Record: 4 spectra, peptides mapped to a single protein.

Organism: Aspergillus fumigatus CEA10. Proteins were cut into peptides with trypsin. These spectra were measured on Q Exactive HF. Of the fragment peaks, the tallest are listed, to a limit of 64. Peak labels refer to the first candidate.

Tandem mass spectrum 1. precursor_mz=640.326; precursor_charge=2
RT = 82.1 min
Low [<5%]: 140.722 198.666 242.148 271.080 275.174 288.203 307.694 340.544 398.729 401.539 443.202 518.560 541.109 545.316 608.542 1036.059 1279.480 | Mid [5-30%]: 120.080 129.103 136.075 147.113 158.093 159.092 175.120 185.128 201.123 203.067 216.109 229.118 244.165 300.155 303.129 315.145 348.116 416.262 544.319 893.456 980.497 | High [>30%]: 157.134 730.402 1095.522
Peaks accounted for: 175.120 [y1 +R]; 288.203 [y2 +L]; 416.262 [y3 +Q]; 544.319 [y4 +Q]; 730.402 [y5 +W]; 893.456 [y6 +Y]; 980.497 [y7 +S]; 1095.522 [y8 +D]; 185.128 [b2 +AI]; 300.155 [b3 +D]; 158.093 [y1-NH3]; 157.134 [a2]; 201.123 [int(ID-CO)]; 203.067 [int(DS)]; 229.118 [int(ID)]; 242.148 [int(QL)]; 315.145 [int(WQ)]; 443.202 [int(WQQ)]; 136.075 [Y immonium]; 159.092 [W immonium]
Candidate sequences:
1. AIDSYWQQLR: 99%

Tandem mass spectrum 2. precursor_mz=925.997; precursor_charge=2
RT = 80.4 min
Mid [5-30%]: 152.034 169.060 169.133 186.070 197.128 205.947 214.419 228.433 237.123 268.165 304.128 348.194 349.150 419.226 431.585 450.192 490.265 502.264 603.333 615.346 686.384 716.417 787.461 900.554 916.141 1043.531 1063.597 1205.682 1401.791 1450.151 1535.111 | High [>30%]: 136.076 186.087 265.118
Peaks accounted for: 603.333 [y5]; 716.417 [y6 +I]; 787.461 [y7 +A]; 900.554 [y8 +L]; 1063.597 [y9 +Y]; 1205.682 [y11 +AA]; 1401.791 [y13 +PV]; 186.087 [b2 +GQ]; 349.150 [b3 +Y]; 450.192 [b4 +T]; 169.060 [b2-NH3]; 169.133 [int(PV-CO)]; 197.128 [int(PV)]; 237.123 [int(YT-CO)]; 265.118 [int(YT)]; 268.165 [int(PVA)]; 348.194 [int(AYL)]; 419.226 [int(AAYL)]; 502.264 [int(PVAAY)]; 615.346 [int(PVAAYL)]; 136.076 [Y immonium]
Candidate sequences:
1. GQYTPVAAYLAIDEIVK: 99%

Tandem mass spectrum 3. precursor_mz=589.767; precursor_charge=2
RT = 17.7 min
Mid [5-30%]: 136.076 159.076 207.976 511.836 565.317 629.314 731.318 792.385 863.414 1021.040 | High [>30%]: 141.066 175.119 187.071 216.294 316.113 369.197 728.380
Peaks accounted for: 175.119 [y1 +R]; 369.197 [y3 +GH]; 629.314 [y5 +M(ox)I]; 792.385 [y6 +Y]; 863.414 [y7 +A]; 187.071 [b2 +AD]; 316.113 [b3 +E]; 565.317 [y5-CH4SO]; 728.380 [y6-CH4SO]; 159.076 [a2]; 136.076 [Y immonium]
Candidate sequences:
1. ADEAYM(ox)IGHR: 99%

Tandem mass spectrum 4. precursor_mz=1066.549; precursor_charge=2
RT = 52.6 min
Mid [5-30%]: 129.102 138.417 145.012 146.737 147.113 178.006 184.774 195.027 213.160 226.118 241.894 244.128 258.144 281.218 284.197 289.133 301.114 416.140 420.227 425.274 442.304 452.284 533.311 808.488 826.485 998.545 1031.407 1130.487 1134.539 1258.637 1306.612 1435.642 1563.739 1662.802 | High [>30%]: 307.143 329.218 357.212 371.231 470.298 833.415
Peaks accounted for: 147.113 [y1 +K]; 307.143 [y2 +C(cam)]; 420.227 [y3 +I]; 533.311 [y4 +L]; 833.415 [y7 +GQD]; 1134.539 [y10 +SVD]; 1306.612 [y12 +GD]; 1435.642 [y13 +E]; 1563.739 [y14 +K]; 1662.802 [y15 +V]; 244.128 [b3 +VSG]; 357.212 [b4 +L]; 470.298 [b5 +L]; 998.545 [b10]; 129.102 [y1-H2O]; 289.133 [y2-H2O]; 226.118 [b3-H2O]; 452.284 [b5-H2O]; 808.488 [b8-H2O]; 329.218 [a4]; 442.304 [a5]; 213.160 [int(LV)]; 258.144 [int(KE)]; 284.197 [int(GLL)]; 301.114 [int(DGQ)]; 371.231 [int(SGLL)]; 416.140 [int(DGQD)]
Candidate sequences:
1. VSGLLVKEGDSVDGQDLIC(cam)K: 99%

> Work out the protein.
Pyruvate carboxylase (KXV57_001557, A0A8H4IDC9).

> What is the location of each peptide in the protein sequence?
ADEAYMIGHR (85-94), GQYTPVAAYLAIDEIVK (95-111), AIDSYWQQLR (848-857), VSGLLVKEGDSVDGQDLICK (1170-1189).

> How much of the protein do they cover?
5% coverage, from 57 of 1193 residues.